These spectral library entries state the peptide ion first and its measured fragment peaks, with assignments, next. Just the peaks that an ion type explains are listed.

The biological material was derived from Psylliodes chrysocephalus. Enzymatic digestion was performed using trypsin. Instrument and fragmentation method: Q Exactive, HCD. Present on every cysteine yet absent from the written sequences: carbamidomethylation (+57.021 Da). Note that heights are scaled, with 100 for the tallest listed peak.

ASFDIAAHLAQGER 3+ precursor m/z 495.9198
110.0716	13	immonium H
120.0810	100	immonium F
131.0816	24	a2+
157.1339	5	int IA-CO
159.0767	20	b2+
175.1191	16	y1+
185.1288	6	int IA
201.1232	31	int DI-CO
207.1128	20	int SF-CO
229.1178	11	int DI
235.1075	12	int SF
263.1028	15	int FD
280.1401	6	int AAH
300.1543	8	int DIA
350.1347	11	int SFD
361.1817	7	y3+
376.1862	5	int FDI
393.2237	6	int IAAH
405.7142	27	y7++
441.2335	14	y8++
476.7492	32	y9++
489.2422	9	y4+
533.2934	27	y10++
560.2786	30	y5+
590.8071	41	y11++
664.3411	21	y12++
673.3625	27	y6+
707.8582	9	y13++
810.4233	23	y7+
881.4587	15	y8+
952.4933	14	y9+
P(correct): 0.99

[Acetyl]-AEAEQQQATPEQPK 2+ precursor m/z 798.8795
114.0551	11	b1+
129.1017	7	y1-H2O+
147.1126	5	y1+
173.0908	2	int AT
183.0754	2	int EA-H2O
201.0867	18	int EA
226.1542	7	y2-H2O+
227.1007	2	int PE
240.0977	13	int EQ-H2O
243.0975	43	b2+
244.1654	53	y2+
257.1252	13	int QQ
258.1067	3	int EQ
286.1378	5	a3+
311.1326	2	int AEQ-H2O
312.1173	7	int EAE-H2O
314.1343	54	b3+
329.1439	9	int AEQ
330.1270	8	int EAE
354.2104	7	y3-H2O+
355.1985	6	y3-NH3+
372.2242	12	y3+
385.1805	8	int QQQ
443.1758	30	b4+
456.2096	2	int TPEQ
458.1858	2	int EAEQ
568.7887	3	y10-H2O++
571.2318	7	b5+
598.3195	100	y5+
752.3908	2	y7-H2O+
770.4031	26	y7+
827.3466	7	b7+
881.4380	9	y8-NH3+
898.4592	20	y8+
1009.4894	8	y9-NH3+
1026.5164	12	y9+
1137.5435	5	y10-NH3+
1154.5718	8	y10+
1283.6123	6	y11+
1354.6523	3	y12+
P(correct): 0.99

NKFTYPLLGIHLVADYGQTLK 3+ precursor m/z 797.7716
183.1496	9	int PL-CO
211.1439	13	int PL
225.1354	13	b2-H2O+
226.1185	70	b2-NH3+
242.1862	9	y2-H2O+
243.1453	56	b2+
251.1497	9	int IH
260.1973	14	y2+
324.2285	8	int PLL
361.2439	13	y3+
372.2025	17	b3-H2O+
373.1862	9	b3-NH3+
390.2131	50	b3+
491.2631	15	b4+
546.3251	9	y5+
622.8337	24	y11++
634.3484	8	b11-NH3++
642.8615	16	b11++
654.3247	18	b5+
699.4075	8	b12++
707.8871	8	y13++
709.3890	37	y6+
759.7581	8	y20+++
760.0948	13	y20+++ isotope
764.4310	13	y14++
792.1000	17	prec-NH3+++
824.4151	17	y7+
869.4988	100	y16++
895.4564	45	y8+
951.0325	36	y17++
994.5186	54	y9+
1001.5547	53	y18++
1066.0782	8	y19-H2O++
1075.0883	72	y19++
1107.6056	38	y10+
1244.6638	41	y11+
1414.7719	26	y13+
1527.8597	9	y14+
1738.0056	8	y16+
P(correct): 0.99